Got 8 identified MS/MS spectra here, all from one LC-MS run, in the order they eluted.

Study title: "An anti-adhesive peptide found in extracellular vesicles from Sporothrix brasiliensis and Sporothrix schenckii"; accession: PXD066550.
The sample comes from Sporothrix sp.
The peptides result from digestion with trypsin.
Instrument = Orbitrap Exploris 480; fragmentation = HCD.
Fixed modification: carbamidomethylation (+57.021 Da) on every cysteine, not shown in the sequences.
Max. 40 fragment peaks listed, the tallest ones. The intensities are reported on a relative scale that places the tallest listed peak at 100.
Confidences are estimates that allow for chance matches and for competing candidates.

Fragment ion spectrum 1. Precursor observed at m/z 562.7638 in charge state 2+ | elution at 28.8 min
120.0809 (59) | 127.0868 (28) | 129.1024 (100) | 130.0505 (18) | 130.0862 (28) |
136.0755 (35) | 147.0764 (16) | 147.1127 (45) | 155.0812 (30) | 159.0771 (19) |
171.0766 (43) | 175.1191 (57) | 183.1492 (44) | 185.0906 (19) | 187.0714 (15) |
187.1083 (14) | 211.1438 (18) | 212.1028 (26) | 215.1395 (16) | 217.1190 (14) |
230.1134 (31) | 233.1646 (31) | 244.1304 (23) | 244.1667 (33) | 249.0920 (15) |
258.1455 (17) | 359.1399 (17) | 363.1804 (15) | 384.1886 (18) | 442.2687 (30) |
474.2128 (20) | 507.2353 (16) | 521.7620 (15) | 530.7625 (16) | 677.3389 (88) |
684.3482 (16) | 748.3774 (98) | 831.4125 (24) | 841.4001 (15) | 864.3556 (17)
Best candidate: GATM[+15.9949]ALGSMNR, probability 99%
Intensity explained: 34%
Assigned peaks:
748.3774 y(7)
677.3389 y(6)
175.1191 y(1)
230.1134 b(3)
212.1028 b(3)-H2O
831.4125 y(8)-CH4SO
384.1886 b(5)-CH4SO
359.1399 b(4)-H2O
258.1455 internal-LGS
530.7625 prec-CH4SO²⁺
507.2353 y(4)

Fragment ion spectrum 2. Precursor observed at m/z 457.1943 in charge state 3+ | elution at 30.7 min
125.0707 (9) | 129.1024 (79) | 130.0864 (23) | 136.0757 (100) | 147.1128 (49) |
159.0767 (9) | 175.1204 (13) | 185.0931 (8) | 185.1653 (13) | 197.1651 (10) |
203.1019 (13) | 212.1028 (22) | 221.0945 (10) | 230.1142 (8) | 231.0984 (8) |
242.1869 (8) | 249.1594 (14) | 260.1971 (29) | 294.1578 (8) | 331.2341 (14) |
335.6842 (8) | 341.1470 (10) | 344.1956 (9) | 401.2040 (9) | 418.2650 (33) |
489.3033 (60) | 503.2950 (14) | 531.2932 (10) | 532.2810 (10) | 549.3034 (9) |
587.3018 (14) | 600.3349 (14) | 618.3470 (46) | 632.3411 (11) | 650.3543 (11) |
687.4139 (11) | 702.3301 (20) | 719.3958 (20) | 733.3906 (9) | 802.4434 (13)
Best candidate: YGDYDSHDIER, probability 90%
Intensity explained: 17%
Assigned peaks:
136.0757 Imm-Y
175.1204 y(1)
532.2810 y(4)
221.0945 b(2)

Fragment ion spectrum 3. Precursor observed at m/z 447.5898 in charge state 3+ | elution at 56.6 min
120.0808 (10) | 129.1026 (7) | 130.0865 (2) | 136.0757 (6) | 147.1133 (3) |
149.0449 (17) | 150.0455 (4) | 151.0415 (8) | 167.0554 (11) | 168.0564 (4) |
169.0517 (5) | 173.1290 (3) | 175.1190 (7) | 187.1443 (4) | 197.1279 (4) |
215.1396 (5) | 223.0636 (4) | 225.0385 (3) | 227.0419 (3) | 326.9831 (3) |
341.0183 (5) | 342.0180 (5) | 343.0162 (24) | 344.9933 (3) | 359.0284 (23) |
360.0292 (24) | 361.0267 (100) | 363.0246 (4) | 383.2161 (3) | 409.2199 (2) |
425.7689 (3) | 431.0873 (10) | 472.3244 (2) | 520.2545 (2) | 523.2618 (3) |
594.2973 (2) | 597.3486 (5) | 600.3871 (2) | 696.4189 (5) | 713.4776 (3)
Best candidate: ELTSTIVTIAHR, probability 90%
Intensity explained: 7%
Assigned peaks:
175.1190 y(1)
215.1396 a(2)
597.3486 y(5)
696.4189 y(6)
383.2161 y(3)

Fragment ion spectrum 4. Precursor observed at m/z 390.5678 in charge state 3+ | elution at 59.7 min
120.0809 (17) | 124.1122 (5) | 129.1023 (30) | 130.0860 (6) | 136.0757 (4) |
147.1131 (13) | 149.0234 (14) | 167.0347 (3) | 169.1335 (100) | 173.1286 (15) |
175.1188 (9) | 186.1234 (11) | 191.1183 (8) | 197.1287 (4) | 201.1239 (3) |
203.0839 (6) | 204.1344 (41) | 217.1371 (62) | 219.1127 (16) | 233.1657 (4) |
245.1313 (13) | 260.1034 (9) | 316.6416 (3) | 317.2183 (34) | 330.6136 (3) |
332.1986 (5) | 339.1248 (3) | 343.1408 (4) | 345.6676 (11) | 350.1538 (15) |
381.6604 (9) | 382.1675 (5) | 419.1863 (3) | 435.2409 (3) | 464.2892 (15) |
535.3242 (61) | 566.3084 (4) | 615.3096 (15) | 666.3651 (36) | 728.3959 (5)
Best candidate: LSLKLPVEDR, probability 90%
Intensity explained: 8%
Assigned peaks:
173.1286 a(2)
615.3096 y(5)
175.1188 y(1)
728.3959 y(6)
419.1863 y(3)
201.1239 b(2)

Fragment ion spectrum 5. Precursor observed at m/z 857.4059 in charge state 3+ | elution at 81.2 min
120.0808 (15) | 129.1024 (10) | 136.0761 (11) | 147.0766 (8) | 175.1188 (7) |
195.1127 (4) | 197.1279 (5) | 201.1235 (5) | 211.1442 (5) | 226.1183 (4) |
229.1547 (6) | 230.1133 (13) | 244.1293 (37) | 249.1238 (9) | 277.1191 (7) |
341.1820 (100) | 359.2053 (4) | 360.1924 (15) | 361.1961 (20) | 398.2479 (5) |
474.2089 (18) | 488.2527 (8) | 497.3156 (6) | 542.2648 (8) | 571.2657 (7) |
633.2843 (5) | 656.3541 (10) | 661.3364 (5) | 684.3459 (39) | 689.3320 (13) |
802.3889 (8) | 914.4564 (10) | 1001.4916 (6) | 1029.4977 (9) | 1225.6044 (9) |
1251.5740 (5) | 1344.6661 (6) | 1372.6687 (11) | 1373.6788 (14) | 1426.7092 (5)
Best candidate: EFLAASTAYHDISYSPAIAEEER, probability 90%
Intensity explained: 15%
Assigned peaks:
120.0808 Imm-F
136.0761 Imm-Y
914.4564 y(8)
249.1238 a(2)
175.1188 y(1)
277.1191 b(2)
1001.4916 y(9)
1251.5740 y(11)
633.2843 y(5)

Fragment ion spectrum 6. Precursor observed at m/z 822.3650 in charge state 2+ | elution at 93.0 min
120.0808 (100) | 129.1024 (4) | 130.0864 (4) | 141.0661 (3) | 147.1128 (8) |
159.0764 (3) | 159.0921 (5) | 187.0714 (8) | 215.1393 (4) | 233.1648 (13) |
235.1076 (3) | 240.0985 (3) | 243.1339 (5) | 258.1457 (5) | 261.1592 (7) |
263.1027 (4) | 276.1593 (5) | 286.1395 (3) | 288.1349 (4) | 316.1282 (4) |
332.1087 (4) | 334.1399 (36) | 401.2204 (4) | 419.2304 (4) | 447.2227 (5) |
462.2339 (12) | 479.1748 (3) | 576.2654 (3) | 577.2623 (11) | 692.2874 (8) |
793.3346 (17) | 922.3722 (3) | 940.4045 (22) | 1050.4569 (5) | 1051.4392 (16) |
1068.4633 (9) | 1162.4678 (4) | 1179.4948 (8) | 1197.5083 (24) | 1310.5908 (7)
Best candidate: ADFLEQFTDDWEK, probability 99%
Intensity explained: 92%
Assigned peaks:
120.0808 Imm-F
334.1399 b(3)
1197.5083 y(9)
940.4045 y(7)
793.3346 y(6)
1051.4392 y(8)-NH3
233.1648 internal-FL-CO
462.2339 y(3)
577.2623 y(4)
1068.4633 y(8)
692.2874 y(5)
147.1128 y(1)
1179.4948 y(9)-H2O
187.0714 b(2)
261.1592 internal-FL
1310.5908 y(10)
447.2227 b(4)
243.1339 internal-LE
159.0921 Imm-W
258.1457 y(2)-H2O
129.1024 y(1)-H2O
130.0864 y(1)-NH3
215.1393 internal-LE-CO
263.1027 internal-DF
419.2304 a(4)
332.1087 internal-TDD
316.1282 b(3)-H2O
159.0764 a(2)
576.2654 b(5)
479.1748 internal-FTDD
235.1076 internal-DF-CO

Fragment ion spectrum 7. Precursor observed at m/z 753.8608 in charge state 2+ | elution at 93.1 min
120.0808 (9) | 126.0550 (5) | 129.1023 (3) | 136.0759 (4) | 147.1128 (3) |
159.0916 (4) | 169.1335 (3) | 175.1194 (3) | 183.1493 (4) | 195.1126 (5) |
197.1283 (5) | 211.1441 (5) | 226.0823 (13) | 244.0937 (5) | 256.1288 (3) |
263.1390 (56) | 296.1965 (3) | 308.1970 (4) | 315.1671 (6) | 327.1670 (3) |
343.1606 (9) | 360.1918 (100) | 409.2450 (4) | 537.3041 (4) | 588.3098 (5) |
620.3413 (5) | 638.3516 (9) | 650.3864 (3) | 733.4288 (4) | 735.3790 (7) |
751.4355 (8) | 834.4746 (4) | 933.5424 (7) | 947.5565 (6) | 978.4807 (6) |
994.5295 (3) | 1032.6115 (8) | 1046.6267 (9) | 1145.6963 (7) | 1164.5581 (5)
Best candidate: [+42.0106]-SNVWGWFGGGAAQK, probability 90%
Intensity explained: 21%
Assigned peaks:
226.0823 b(2)-H2O
343.1606 b(3)
120.0808 Imm-F
735.3790 y(8)
315.1671 a(3)
978.4807 y(10)
588.3098 y(7)
244.0937 b(2)
1164.5581 y(11)
159.0916 Imm-W
129.1023 y(1)-H2O
147.1128 y(1)

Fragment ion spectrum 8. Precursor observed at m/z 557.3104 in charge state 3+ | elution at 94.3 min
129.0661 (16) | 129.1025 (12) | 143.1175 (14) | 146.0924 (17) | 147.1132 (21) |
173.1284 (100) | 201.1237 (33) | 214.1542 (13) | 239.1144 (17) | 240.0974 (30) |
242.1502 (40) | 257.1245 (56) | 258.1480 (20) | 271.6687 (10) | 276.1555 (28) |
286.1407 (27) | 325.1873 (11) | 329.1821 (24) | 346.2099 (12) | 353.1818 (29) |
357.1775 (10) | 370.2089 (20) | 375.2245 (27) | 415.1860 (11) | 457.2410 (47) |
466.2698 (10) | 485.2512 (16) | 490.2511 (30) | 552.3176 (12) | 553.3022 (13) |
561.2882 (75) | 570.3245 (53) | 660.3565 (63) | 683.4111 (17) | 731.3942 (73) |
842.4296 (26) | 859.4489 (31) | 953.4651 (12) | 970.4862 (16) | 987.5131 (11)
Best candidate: SLQQILQQAVADVEK, probability 99%
Intensity explained: 84%
Assigned peaks:
173.1284 a(2)
561.2882 y(5)
731.3942 y(7)
660.3565 y(6)
257.1245 internal-QQ
570.3245 b(5)
457.2410 b(4)
242.1502 internal-LQ
201.1237 b(2)
859.4489 y(8)
490.2511 y(4)
276.1555 y(2)
286.1407 internal-VAD
375.2245 y(3)
842.4296 y(8)-NH3
329.1821 b(3)
147.1132 y(1)
370.2089 internal-LQQ
258.1480 y(2)-H2O
683.4111 b(6)
970.4862 y(9)-NH3
485.2512 y(9)-H2O²⁺
214.1542 internal-LQ-CO
553.3022 b(5)-NH3
129.1025 y(1)-H2O
552.3176 b(5)-H2O
987.5131 y(9)
415.1860 internal-ADVE
357.1775 internal-AVAD